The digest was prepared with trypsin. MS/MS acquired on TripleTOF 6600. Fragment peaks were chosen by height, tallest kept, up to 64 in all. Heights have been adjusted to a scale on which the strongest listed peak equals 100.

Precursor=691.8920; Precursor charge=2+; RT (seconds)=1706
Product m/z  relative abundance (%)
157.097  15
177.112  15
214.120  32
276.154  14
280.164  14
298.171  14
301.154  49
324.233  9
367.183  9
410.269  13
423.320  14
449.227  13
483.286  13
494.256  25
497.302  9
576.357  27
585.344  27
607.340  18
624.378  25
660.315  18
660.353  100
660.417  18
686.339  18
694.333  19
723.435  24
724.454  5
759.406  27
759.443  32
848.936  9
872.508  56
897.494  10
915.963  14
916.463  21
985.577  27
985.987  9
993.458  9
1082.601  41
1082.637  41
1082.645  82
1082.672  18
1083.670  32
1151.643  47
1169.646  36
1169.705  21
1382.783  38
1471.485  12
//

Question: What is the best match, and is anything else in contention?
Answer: VNSPLIVPSSIEK
How sure: 0.99

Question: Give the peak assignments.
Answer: 660.353 -> y6, 1082.645 -> y10, 872.508 -> y8, 301.154 -> b3, 1382.783 -> prec, 214.120 -> b2, 585.344 -> y11(2+), 985.577 -> y9, 494.256 -> b5-17, 624.378 -> b6, 723.435 -> b7, 607.340 -> b6-17, 276.154 -> y2

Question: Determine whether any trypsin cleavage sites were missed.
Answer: No missed sites.

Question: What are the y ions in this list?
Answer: y2, y6, y8, y9, y10 and y11.

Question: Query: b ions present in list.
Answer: b2, b3, b6 and b7.